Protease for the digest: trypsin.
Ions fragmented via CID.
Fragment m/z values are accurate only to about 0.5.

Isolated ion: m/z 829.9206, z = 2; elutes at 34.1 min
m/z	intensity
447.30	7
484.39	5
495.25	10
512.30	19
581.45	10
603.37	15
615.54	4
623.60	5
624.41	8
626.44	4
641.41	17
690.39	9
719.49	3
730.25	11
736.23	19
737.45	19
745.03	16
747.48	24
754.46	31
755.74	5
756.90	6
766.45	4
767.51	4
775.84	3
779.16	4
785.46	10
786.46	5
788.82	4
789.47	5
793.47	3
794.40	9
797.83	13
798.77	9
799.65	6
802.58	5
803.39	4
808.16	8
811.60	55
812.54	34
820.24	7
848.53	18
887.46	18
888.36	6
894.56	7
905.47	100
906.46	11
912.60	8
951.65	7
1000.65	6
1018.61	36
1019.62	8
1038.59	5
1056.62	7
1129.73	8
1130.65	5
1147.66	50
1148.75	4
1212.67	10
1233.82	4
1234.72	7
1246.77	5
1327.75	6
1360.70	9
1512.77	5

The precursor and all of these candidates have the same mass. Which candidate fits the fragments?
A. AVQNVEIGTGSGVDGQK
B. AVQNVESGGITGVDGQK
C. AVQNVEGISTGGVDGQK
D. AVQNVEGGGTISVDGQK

A.

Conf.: very strong
Interpreted peaks: 447.30 y4, 484.39 a5, 495.25 b5-NH3, 512.30 b5, 603.37 y6, 624.41 b6-NH3, 641.41 b6, 690.39 y7, 745.03 y15++, 747.48 y8, 754.46 b7, 785.46 y16-H2O++, 793.47 b8-H2O, 794.40 b8-NH3 or y16++, 811.60 b8, 812.54 b8 13C, 848.53 y9, 887.46 y10-H2O, 888.36 y10-H2O 13C, 894.56 b9-H2O, 905.47 y10, 906.46 y10 13C, 912.60 b9, 951.65 b10-H2O, 1000.65 y11-H2O, 1018.61 y11, 1019.62 y11 13C, 1038.59 b11-H2O, 1056.62 b11, 1147.66 y12, 1148.75 y12 13C, 1212.67 b13, 1246.77 y13, 1327.75 b14, 1360.70 y14, 1512.77 b16